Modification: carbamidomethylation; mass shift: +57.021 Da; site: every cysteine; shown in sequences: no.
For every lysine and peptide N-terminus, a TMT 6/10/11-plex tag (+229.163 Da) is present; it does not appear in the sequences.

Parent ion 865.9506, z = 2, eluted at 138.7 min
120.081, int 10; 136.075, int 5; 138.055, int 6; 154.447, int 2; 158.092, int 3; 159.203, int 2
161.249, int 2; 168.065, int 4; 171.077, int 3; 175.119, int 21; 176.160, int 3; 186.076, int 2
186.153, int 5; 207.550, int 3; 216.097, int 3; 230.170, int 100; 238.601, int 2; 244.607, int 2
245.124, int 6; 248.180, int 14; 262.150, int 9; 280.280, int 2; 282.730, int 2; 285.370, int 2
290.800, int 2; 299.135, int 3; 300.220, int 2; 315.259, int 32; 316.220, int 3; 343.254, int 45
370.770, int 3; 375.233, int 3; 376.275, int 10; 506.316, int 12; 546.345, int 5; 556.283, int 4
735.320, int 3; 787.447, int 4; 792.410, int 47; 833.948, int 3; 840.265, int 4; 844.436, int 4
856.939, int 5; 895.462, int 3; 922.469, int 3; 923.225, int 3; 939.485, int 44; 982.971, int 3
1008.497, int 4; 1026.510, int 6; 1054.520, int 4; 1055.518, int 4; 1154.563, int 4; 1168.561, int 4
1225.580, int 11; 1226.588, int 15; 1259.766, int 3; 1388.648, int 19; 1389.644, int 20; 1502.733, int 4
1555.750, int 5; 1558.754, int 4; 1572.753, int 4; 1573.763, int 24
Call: LYGNDFSQTTISR, firm, 99%
Modified residues: only the fixed ones
Theoretical neutral mass: 1729.8838 Da
Share of listed intensity explained: 73%
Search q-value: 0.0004
Peak assignments: y1 (175.119) | y2 (262.150) | y3 (375.233) | y9 (1054.520) | y10 (1168.561) | y11 (1225.580) | y12 (1388.648) | b1 (343.254) | b2 (506.316) | b5 (792.410) | b6 (939.485) | b7 (1026.510) | b8 (1154.563) | y1-NH3 (158.092) | y2-NH3 (245.124) | b7-H2O (1008.497) | a1 (315.259) | p-H2O^2+ (856.939) | internal-SQ (216.097) | F immonium (120.081) | Y immonium (136.075) | tag ion (230.170) | y9 isotope (1055.518) | y11 isotope (1226.588) | y12 isotope (1389.644)

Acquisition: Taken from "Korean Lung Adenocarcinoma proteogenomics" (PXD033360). Taxonomy: Homo sapiens. Sample conditions: material: lung tissue; clinical group: never-smoker lung adenocarcinoma without EGFR or ALK alteration; extract: tryptic peptides, high-pH reversed-phase fraction, global proteome; fraction: 24. Protease for the digest: trypsin. Tandem mass spectra were obtained on Q Exactive by means of HCD fragmentation.